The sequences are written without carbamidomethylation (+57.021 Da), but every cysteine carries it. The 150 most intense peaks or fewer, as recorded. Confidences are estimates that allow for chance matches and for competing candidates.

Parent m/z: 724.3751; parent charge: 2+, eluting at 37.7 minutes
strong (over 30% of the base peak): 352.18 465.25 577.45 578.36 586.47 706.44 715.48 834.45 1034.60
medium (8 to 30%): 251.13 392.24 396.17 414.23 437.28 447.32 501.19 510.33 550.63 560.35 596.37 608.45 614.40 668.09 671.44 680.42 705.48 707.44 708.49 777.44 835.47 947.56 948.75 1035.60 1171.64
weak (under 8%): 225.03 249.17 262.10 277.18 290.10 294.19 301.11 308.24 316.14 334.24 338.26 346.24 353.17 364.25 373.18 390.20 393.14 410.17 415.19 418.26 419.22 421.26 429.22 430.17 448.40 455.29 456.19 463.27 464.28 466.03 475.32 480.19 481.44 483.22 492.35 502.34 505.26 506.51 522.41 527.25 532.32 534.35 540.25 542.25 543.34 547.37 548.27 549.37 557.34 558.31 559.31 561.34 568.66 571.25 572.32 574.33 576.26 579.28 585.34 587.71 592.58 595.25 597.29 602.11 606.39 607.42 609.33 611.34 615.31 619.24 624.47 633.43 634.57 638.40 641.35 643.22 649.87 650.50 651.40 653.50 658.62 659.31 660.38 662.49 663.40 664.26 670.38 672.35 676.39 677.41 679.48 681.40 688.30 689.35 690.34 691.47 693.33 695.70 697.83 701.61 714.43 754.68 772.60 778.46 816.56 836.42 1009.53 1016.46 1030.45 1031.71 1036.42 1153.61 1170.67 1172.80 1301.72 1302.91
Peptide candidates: {"IYHSIGTEETAVK": "99%"}
Molecular formula: C64H102N16O22
Monoisotopic mass: 1446.7355 Da
Precursor mass error: +0.1 ppm
Share of listed intensity explained: 51%
Species: Thermaerobacillus caldiproteolyticus
Precursor neutral mass: 1446.736 Da
Residues whose order the peaks leave open: T10-V12
Fragment assignments: [(586.47, "y11++"), (465.25, "y9-H2O++"), (834.45, "y8"), (577.45, "y11-H2O++"), (1034.60, "y10"), (715.48, "p-H2O++"), (947.56, "y9"), (596.37, "b5-H2O"), (1035.60, "y10 isotope"), (835.47, "y8 isotope"), (414.23, "b3"), (668.09, "y12++"), (614.40, "b5"), (501.19, "b4"), (948.75, "y9 isotope"), (777.44, "y7"), (671.44, "b6"), (1171.64, "y11"), (396.17, "b3-H2O"), (415.19, "b3 isotope"), (483.22, "b4-H2O"), (1301.72, "b12"), (676.39, "y6"), (418.26, "y4"), (597.29, "b5-H2O isotope"), (615.31, "b5 isotope"), (1172.80, "y11 isotope"), (1302.91, "b12 isotope"), (547.37, "y5"), (249.17, "a2"), (1153.61, "y11-H2O"), (677.41, "y6 isotope"), (672.35, "b6 isotope"), (277.18, "b2"), (502.34, "b4 isotope"), (1030.45, "b9"), (778.46, "y7 isotope")]

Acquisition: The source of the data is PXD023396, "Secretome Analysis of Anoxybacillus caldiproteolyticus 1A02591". The sample was taken from Thermaerobacillus caldiproteolyticus. For digestion, trypsin was used. Acquisition details: instrument LTQ Orbitrap Elite, fragmentation CID. Fragment masses are of low resolution, good to about 0.5 m/z.